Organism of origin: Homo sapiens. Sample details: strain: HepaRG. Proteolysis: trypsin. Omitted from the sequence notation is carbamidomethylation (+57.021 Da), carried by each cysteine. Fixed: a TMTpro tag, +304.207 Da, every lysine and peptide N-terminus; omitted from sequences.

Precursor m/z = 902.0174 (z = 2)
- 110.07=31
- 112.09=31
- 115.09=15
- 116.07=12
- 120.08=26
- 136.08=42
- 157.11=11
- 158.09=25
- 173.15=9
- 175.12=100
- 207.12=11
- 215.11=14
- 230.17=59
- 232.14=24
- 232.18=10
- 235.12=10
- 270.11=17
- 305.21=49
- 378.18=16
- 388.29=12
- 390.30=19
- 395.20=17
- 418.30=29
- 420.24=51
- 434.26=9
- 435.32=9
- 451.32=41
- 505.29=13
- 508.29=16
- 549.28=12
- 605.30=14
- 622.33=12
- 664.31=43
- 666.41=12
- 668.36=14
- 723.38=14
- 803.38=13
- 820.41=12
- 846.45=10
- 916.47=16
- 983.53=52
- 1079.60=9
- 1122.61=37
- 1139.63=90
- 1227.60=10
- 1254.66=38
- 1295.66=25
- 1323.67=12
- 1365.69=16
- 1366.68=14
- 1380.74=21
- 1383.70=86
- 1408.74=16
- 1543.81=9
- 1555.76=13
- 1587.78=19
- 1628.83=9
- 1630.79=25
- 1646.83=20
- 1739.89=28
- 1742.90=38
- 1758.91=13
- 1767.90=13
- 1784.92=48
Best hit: unassigned